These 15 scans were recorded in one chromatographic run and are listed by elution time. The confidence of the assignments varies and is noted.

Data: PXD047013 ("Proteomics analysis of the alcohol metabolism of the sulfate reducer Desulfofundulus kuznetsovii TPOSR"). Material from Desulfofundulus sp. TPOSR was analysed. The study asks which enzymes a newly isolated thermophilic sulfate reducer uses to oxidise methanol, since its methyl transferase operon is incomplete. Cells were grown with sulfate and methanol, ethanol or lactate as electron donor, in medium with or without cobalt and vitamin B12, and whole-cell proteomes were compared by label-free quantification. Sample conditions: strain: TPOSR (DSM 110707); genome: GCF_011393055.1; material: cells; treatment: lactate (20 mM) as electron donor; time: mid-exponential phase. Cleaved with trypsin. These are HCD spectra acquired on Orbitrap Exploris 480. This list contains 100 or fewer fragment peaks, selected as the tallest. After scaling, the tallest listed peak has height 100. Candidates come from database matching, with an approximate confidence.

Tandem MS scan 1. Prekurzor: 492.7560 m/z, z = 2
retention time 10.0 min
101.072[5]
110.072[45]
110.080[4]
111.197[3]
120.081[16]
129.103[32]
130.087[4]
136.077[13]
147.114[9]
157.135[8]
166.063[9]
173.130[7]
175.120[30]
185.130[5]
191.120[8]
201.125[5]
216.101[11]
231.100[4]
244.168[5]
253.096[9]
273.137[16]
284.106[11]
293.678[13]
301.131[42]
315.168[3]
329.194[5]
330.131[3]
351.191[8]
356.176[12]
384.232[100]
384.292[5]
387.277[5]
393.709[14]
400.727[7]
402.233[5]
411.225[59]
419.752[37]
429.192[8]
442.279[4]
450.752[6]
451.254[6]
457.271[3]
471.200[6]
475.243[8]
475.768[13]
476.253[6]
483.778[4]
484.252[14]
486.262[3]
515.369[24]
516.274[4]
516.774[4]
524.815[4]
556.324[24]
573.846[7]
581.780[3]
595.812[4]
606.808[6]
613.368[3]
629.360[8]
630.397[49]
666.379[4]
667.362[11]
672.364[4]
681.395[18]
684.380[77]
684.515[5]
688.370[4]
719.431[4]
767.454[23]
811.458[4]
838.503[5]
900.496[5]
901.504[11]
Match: YHQNLGPR
Probability correct: 0.99
Calculated monoisotopic mass: 983.4937 Da
Fragment assignments: immonium Q = 101.072, immonium H = 110.072, immonium Y = 136.077, y1 = 175.120, a2 = 273.137, b2 = 301.131, y3 = 329.194, y7 2+ = 411.225, b3 = 429.192, y4 = 442.279, y5 = 556.324, y6-NH3 = 667.362, y6 = 684.380

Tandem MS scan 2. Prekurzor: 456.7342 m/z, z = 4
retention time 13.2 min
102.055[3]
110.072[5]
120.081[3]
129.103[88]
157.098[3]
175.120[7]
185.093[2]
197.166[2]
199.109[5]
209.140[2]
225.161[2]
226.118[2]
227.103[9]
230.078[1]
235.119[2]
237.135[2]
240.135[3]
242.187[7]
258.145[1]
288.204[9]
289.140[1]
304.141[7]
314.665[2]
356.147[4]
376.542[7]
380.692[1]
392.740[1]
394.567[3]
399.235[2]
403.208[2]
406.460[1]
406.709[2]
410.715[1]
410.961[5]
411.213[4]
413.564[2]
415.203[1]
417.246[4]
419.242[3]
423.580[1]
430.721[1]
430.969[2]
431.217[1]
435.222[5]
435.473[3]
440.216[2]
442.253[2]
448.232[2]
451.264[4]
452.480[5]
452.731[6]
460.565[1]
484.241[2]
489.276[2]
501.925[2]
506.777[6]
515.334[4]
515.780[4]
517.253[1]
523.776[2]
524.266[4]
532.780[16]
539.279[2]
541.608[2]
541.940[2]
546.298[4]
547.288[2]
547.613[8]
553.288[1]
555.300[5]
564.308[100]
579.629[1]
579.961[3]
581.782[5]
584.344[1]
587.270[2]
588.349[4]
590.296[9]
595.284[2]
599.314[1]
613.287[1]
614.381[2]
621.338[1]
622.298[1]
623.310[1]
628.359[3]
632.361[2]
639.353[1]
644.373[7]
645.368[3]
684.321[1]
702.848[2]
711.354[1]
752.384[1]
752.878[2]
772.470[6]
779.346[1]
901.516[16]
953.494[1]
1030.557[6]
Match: S[-18.0106]PHVNKDSREQFEIR
Probability correct: 0.80
Fragment assignments: immonium E = 102.055, immonium H = 110.072, immonium F = 120.081, y1 = 175.120, y2 = 288.204, b3 = 304.141, b6-NH3 2+ = 314.665, b7 2+ = 380.692, y3-H2O = 399.235, b4 = 403.208, y6 2+ = 411.213, b8-H2O 2+ = 415.203, y3 = 417.246, int(PHVN) = 448.232, parent-NH3 4+ = 452.480, parent-NH3 4+ isotope = 452.731, b5 = 517.253, y8-H2O 2+ = 523.776, y8-NH3 2+ = 524.266, y8 2+ = 532.780, y4-H2O = 546.298, y4-NH3 = 547.288, y13 3+ = 553.288, y4 = 564.308, y9-NH3 2+ = 581.782, y9 2+ = 590.296, b11-NH3 2+ = 622.298, y11-NH3 2+ = 702.848, y11 2+ = 711.354, y12-NH3 2+ = 752.384

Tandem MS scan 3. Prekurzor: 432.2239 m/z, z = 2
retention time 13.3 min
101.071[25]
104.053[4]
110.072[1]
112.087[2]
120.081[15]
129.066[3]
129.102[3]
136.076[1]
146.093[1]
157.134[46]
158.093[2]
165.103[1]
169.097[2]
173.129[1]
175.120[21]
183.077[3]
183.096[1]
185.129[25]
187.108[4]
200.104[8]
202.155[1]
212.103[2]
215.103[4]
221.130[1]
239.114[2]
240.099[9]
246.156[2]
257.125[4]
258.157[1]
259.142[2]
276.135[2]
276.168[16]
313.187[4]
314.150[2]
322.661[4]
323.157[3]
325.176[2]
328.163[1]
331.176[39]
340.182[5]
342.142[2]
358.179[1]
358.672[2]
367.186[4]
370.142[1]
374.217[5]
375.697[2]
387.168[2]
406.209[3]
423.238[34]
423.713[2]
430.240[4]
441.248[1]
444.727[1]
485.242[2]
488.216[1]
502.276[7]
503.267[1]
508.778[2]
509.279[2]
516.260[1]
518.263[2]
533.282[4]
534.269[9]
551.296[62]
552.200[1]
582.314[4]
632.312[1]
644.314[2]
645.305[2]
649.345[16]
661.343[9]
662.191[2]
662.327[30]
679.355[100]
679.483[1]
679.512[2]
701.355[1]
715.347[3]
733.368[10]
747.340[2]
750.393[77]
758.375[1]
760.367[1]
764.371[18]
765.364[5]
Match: VDFQQAR
Probability correct: 0.90
Calculated monoisotopic mass: 862.4297 Da
Fragment assignments: immonium Q = 101.071, immonium R-NH3 = 112.087, immonium F = 120.081, y1-NH3 = 158.093, y1 = 175.120, a2 = 187.108, b2 = 215.103, y2 = 246.156, y5 2+ = 325.176, y3 = 374.217, parent-NH3 2+ = 423.713, y4 = 502.276, y5-NH3 = 632.312, y5 = 649.345, y6-NH3 = 747.340, y6 = 764.371

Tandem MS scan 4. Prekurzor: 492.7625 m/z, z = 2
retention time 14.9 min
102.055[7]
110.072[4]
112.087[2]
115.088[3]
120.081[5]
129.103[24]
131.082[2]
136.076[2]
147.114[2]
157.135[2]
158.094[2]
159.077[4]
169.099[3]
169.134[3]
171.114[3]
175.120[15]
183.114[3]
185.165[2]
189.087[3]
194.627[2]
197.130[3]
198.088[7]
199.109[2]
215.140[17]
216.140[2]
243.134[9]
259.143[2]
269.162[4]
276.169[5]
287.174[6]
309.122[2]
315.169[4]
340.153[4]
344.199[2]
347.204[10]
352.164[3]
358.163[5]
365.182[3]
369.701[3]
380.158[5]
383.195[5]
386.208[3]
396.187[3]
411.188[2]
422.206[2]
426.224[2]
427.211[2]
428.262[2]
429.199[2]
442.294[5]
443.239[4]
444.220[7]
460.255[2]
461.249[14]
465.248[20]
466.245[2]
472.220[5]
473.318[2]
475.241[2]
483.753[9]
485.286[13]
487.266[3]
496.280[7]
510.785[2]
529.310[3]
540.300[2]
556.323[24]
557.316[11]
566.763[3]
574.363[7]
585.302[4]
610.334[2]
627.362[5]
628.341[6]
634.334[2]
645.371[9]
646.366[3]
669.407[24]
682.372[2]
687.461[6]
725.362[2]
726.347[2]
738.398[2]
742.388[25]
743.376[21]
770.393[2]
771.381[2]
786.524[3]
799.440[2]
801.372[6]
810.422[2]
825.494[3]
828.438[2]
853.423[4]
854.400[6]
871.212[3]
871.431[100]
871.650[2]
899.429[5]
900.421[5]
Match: no peptide assigned

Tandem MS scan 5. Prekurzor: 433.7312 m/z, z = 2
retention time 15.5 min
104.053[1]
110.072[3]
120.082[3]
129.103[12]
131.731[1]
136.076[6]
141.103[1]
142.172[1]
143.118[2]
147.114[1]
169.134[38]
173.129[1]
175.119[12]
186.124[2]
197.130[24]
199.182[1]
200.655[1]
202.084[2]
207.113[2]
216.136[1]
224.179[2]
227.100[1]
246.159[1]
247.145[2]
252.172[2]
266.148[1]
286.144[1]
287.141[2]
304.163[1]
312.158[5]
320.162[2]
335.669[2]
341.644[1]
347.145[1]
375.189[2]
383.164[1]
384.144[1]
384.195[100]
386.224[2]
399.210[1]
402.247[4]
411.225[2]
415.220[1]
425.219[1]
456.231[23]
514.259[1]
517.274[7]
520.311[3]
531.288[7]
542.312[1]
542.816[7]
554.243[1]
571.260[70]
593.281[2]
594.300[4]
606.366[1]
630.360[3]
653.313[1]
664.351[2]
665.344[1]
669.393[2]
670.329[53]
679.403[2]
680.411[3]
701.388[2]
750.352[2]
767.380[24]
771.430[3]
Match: VPVDGSHR
Probability correct: 0.99
Calculated monoisotopic mass: 865.4406 Da
Fragment assignments: immonium H = 110.072, a2 = 169.134, y1 = 175.119, b2 = 197.130, int(PVD) = 312.158, y6 2+ = 335.669, y7-H2O 2+ = 375.189, y7 2+ = 384.195, y3 = 399.210, b4 = 411.225, parent-NH3 2+ = 425.219, y4 = 456.231, y5 = 571.260, y6 = 670.329, y7-NH3 = 750.352, y7 = 767.380

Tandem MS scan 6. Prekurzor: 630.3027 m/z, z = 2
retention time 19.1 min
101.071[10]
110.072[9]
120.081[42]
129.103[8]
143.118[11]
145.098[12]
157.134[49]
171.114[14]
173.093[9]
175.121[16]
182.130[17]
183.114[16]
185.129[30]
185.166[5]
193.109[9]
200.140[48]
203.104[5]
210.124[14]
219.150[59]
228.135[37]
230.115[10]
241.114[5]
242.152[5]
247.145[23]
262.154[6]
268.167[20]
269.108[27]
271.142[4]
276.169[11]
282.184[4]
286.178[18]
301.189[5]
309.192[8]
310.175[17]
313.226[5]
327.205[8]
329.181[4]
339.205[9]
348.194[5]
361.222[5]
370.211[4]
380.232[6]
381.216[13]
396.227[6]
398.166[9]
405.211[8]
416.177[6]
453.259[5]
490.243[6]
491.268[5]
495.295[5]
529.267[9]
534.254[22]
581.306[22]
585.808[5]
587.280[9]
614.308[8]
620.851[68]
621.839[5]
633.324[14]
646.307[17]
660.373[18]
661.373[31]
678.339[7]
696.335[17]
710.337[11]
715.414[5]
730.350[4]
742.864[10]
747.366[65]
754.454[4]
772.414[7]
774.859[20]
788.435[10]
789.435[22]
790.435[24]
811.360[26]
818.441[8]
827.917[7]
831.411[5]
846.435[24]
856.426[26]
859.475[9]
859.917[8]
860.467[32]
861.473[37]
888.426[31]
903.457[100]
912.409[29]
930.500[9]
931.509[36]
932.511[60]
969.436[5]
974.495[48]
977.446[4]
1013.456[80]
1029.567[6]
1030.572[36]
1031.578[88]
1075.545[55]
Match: FVTTDDGSYVR
Probability correct: 0.90
Calculated monoisotopic mass: 1258.5830 Da
Fragment assignments: immonium F = 120.081, y1 = 175.121, a2 = 219.150, b2 = 247.145, b3 = 348.194, y5 = 581.306, y6 = 696.335, y7 = 811.360, y8 = 912.409, y9 = 1013.456

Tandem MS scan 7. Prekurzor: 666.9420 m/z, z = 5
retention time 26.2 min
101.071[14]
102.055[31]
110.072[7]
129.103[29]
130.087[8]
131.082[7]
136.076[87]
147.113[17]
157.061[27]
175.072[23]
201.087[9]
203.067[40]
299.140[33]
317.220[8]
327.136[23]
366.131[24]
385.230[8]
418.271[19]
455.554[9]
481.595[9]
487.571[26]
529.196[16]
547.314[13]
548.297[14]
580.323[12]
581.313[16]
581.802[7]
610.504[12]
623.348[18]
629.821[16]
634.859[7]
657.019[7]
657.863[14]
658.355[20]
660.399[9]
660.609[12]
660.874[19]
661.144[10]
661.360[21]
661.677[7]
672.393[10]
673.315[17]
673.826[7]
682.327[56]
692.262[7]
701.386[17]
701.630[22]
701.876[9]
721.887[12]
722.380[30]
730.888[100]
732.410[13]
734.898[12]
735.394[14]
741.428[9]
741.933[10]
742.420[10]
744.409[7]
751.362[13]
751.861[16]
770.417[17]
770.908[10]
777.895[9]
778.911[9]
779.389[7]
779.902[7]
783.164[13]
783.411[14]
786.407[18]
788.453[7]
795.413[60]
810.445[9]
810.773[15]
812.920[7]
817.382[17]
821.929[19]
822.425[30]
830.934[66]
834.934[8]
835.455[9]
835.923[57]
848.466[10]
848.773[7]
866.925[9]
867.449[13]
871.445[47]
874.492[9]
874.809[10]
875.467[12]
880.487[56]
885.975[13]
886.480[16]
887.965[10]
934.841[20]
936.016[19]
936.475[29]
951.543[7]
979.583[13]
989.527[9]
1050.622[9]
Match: no confident match

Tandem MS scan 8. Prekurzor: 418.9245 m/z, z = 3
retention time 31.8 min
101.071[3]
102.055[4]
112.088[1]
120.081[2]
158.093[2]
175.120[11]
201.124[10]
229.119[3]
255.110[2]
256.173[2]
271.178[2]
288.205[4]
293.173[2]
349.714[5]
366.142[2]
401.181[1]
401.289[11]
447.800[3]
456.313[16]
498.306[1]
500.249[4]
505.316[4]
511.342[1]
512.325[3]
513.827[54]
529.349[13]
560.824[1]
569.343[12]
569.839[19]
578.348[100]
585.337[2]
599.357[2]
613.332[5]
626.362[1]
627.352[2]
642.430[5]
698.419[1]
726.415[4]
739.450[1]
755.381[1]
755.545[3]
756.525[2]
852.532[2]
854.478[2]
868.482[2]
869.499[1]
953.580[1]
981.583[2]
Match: no peptide assigned

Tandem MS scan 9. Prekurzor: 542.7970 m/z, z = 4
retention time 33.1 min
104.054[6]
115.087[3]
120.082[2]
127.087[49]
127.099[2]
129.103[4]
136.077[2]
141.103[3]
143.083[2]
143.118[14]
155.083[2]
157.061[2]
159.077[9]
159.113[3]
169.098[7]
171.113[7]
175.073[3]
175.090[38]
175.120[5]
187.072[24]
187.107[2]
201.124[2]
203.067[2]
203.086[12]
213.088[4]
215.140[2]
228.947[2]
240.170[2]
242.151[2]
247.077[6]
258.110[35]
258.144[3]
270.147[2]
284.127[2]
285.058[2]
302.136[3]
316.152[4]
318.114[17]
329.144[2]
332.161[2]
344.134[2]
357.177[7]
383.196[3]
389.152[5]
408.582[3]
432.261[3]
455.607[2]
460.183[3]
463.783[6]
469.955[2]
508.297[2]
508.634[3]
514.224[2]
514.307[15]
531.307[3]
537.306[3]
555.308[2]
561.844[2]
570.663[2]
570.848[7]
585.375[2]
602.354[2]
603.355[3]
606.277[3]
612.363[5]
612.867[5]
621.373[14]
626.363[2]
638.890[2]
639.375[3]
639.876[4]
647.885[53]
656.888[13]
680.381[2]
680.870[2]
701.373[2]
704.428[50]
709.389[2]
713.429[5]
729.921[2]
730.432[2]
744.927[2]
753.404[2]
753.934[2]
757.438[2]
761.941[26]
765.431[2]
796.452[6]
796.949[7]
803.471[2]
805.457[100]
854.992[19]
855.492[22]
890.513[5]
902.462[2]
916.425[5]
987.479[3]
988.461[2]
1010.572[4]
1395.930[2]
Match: AMDAAVSDLAT[-18.0106]ITGQRPVITR
Probability correct: 0.65
Other contenders: AMDAAVSD[-18.0106]LATITGQRPVITR (confidence 0.15)
The peaks do not settle the modification site.
Fragment assignments, assuming the first: immonium M = 104.054, int(AA-CO) = 115.087, int(AT[-18.0106]-CO) = 127.087, int(AA) = 143.083, int(AV-CO) = 143.118, int(AT[-18.0106]) = 155.083, int(TG) = 159.077, int(VS-CO) = 159.113, int(VS-H2O) = 169.098, int(AV) = 171.113, int(SD-CO) = 175.073, a2 = 175.090, y1 = 175.120, int(DA) = 187.072, int(VS) = 187.107, int(SD) = 203.067, b2 = 203.086, int(IT) = 215.140, int(AAV) = 242.151, int(MD) = 247.077, int(DAA) = 258.110, int(AVS) = 258.144, int(VSD-H2O) = 284.127, int(VSD) = 302.136, int(SDL) = 316.152, b3 = 318.114, int(DAAV) = 357.177, int(DLAT[-18.0106]) = 383.196, b4 = 389.152, y11 3+ = 408.582, y12 3+ = 432.261, b5 = 460.183, y8 2+ = 463.783, y13 3+ = 469.955, y14 3+ = 508.297, y14 3+ isotope = 508.634, y9 2+ = 514.307, y15 3+ = 537.306, y10-H2O 2+ = 561.844, y10 2+ = 570.848, y5 = 585.375, y11 2+ = 612.363, y11 2+ isotope = 612.867, y12-NH3 2+ = 639.375, y12-NH3 2+ isotope = 639.876, y12 2+ = 647.885, y13 2+ = 704.428, y14 2+ = 761.941, y15-H2O 2+ = 796.452, y15-NH3 2+ = 796.949, y15 2+ = 805.457, y16 2+ = 854.992, y16 2+ isotope = 855.492, y17 2+ = 890.513, y9-NH3 = 1010.572

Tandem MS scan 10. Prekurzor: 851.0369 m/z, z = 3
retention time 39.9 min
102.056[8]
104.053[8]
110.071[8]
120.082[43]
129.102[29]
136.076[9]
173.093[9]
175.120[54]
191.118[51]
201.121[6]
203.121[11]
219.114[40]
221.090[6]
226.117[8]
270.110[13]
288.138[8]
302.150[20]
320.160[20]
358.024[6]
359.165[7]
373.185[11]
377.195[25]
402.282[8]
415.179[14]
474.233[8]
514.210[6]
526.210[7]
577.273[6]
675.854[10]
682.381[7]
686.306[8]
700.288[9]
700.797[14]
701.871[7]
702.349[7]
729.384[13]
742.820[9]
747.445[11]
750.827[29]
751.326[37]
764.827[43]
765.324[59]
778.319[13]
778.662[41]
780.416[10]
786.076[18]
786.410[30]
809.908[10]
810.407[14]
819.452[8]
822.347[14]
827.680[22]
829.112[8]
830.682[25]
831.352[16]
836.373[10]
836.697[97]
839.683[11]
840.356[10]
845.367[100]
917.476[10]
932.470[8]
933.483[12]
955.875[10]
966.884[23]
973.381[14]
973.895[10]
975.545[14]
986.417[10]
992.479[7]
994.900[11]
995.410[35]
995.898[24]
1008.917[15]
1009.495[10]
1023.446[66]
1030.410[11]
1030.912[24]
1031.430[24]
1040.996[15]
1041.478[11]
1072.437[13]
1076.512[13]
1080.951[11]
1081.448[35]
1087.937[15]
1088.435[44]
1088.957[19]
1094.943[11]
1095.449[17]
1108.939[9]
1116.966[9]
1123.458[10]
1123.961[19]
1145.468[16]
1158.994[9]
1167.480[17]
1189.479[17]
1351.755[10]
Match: AFTATAGPGNTLMQEPMSMAEAMR + a potassium ion in place of a proton (+37.956 Da) (site open)
Probability correct: 0.40
Fragment assignments: immonium E = 102.056, immonium M = 104.053, immonium F = 120.082, y1 = 175.120, a2 = 191.118, b2 = 219.114, int(AGP) = 226.117, b3-H2O = 302.150, b3 = 320.160, b4-H2O = 373.185, y3 = 377.195, b5-H2O = 474.233, y5 = 577.273, y7-NH3 = 778.319, parent-NH3 3+ = 845.367, y18 2+ = 994.900, y9 = 1023.446, y19 2+ = 1030.410, y19 2+ isotope = 1030.912, y20-NH3 2+ = 1072.437, y20 2+ = 1080.951

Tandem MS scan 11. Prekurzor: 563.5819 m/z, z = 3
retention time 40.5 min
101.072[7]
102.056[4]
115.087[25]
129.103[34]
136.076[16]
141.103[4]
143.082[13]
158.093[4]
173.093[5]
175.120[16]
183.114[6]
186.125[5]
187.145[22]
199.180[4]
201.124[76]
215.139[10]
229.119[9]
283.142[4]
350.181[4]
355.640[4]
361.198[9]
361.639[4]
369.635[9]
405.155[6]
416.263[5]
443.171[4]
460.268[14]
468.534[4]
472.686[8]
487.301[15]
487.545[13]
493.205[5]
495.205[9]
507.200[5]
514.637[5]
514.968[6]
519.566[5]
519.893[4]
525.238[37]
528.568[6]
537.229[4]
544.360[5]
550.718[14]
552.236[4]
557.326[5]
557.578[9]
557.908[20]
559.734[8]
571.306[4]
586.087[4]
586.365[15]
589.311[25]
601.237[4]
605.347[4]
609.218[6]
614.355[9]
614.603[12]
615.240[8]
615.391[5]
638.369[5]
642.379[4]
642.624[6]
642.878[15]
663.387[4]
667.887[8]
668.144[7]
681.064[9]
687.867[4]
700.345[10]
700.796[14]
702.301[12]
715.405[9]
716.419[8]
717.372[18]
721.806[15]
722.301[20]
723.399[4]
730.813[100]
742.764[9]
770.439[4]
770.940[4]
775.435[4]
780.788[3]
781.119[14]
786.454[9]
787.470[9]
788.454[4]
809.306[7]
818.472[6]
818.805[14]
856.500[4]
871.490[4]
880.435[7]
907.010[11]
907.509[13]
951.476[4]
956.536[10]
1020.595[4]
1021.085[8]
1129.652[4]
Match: DLGGVEEAYQEVWR with a calcium ion in place of two protons (+37.947 Da) (unlocalised)
Probability correct: 0.90
Fragment assignments: immonium Q = 101.072, immonium E = 102.056, immonium Y = 136.076, y1-NH3 = 158.093, y1 = 175.120, a2 = 201.124, b2 = 229.119, y5-H2O 2+ = 350.181, y2 = 361.198, y3 = 460.268, y11 3+ = 468.534, y12 3+ = 487.545, y13 3+ = 525.238, parent-H2O 3+ = 557.578, parent-NH3 3+ = 557.908, y8 2+ = 559.734, y4-H2O = 571.306, y4 = 589.311, y5-NH3 = 700.345, y11 2+ = 702.301, y5 = 717.372, y12-H2O 2+ = 721.806, y12-NH3 2+ = 722.301, y12 2+ = 730.813, b8 = 809.306, y6 = 880.435, y7 = 951.476

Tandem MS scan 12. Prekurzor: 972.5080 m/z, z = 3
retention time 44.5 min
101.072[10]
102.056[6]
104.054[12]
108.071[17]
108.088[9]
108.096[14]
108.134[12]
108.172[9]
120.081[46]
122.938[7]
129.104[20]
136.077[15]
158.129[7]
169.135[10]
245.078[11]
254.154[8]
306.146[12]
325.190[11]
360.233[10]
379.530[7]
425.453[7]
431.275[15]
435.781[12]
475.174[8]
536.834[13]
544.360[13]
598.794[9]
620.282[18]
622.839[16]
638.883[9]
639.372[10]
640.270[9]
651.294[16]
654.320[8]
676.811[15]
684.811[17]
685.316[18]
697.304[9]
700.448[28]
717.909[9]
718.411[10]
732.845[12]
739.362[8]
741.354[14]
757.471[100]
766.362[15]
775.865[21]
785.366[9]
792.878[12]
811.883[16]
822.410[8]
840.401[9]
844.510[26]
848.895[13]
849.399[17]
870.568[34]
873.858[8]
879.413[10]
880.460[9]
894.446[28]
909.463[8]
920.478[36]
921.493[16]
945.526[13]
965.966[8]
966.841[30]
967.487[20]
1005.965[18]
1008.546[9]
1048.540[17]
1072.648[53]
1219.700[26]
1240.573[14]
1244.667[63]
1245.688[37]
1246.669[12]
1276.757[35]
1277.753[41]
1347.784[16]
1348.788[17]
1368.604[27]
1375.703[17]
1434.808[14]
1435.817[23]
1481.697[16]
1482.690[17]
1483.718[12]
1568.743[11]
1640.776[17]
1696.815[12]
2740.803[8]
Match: unidentified

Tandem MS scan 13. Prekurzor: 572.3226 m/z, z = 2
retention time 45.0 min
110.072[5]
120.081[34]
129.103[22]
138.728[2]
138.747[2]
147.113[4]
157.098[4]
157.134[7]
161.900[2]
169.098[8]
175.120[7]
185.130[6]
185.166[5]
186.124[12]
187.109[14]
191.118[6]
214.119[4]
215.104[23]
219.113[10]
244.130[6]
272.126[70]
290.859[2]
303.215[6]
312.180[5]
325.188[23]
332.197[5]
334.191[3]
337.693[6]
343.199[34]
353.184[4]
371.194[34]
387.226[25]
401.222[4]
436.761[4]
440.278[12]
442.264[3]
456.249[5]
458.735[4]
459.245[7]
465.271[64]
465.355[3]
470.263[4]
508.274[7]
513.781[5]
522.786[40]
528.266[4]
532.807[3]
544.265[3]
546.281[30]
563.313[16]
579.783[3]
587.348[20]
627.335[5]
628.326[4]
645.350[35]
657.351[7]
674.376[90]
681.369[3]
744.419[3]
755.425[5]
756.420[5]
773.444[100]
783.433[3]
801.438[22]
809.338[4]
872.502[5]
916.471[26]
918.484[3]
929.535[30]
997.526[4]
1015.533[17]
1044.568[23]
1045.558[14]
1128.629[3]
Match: VDGVVSFHRK
Probability correct: 0.99
Calculated monoisotopic mass: 1142.6196 Da
Fragment assignments: immonium H = 110.072, immonium F = 120.081, y1-H2O = 129.103, y1 = 147.113, int(GV) = 157.098, a2 = 187.109, b2 = 215.104, a3 = 244.130, b3 = 272.126, y2 = 303.215, y5 2+ = 337.693, a4 = 343.199, b4-H2O = 353.184, b4 = 371.194, y6 2+ = 387.226, y7 2+ = 436.761, y3 = 440.278, y8 2+ = 465.271, b5 = 470.263, y9-H2O 2+ = 513.781, y9 2+ = 522.786, parent-H2O 2+ = 563.313, y4 = 587.348, y5-NH3 = 657.351, y5 = 674.376, y6-NH3 = 756.420, y6 = 773.444, y8 = 929.535, b9 = 997.526, y9 = 1044.568

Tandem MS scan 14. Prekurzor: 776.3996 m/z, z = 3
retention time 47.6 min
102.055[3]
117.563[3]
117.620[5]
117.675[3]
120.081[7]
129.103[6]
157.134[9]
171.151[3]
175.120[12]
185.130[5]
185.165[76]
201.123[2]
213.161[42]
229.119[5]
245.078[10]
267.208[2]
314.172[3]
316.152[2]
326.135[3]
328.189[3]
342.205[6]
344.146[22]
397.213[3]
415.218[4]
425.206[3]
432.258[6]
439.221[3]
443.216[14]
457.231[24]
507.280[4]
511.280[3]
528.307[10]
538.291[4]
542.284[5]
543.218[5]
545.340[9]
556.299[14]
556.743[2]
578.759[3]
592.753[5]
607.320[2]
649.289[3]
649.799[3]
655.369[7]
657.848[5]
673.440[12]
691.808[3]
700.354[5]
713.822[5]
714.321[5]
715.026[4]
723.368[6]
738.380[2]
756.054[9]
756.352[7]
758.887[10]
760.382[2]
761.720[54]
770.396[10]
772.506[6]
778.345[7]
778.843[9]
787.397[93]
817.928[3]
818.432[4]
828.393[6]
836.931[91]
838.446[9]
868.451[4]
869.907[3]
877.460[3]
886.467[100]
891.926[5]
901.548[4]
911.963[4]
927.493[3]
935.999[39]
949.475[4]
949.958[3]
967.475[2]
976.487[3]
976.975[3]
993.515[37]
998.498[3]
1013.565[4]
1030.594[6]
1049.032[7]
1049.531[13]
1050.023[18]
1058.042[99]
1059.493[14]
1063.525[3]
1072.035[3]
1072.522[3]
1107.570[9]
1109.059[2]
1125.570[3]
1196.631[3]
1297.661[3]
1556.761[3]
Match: ALFEMTPEQVIEEVKISGLR and a potassium ion in place of a proton (+37.956 Da), position not fixed by the fragments
Probability correct: 0.40
Fragment assignments: immonium E = 102.055, immonium F = 120.081, a2 = 157.134, y1 = 175.120, b2 = 185.130, y4 = 432.258, y5 = 545.340, y6 = 673.440, y18 3+ = 715.026, parent-H2O 3+ = 770.396, y7 = 772.506, y14 2+ = 817.928, y14 2+ isotope = 818.432, y15 2+ = 868.451, b15 2+ = 891.926, y8 = 901.548, y17 2+ = 998.498, y9-NH3 = 1013.565, y9 = 1030.594, y18-NH3 2+ = 1063.525, y18 2+ = 1072.035

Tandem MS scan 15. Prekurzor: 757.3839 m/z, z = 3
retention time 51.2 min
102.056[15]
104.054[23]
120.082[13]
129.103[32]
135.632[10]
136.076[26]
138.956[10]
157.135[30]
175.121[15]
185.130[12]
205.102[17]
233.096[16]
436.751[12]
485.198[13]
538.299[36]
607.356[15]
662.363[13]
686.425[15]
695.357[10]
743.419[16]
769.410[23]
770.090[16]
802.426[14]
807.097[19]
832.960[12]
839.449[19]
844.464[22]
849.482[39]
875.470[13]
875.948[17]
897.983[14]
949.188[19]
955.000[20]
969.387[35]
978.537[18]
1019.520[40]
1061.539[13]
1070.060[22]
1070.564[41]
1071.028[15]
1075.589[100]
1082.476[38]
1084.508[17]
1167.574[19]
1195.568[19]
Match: MTEDELVEIIPEYDALIVR, carrying a sodium ion in place of a proton (+21.982 Da) at an undetermined site
Probability correct: 0.90
Fragment assignments: immonium E = 102.056, immonium M = 104.054, immonium Y = 136.076, int(AL-CO) = 157.135, y1 = 175.121, int(AL) = 185.130, a2 = 205.102, b2 = 233.096, y9 2+ = 538.299, y6 = 686.425, y14 2+ = 832.960, y7 = 849.482, y16 2+ = 955.000, b8 = 969.387, y8 = 978.537, y17 2+ = 1019.520, y18-NH3 2+ = 1061.539, y18 2+ = 1070.060, y18 2+ isotope = 1070.564, y9 = 1075.589, b9 = 1082.476, a10 = 1167.574, b10 = 1195.568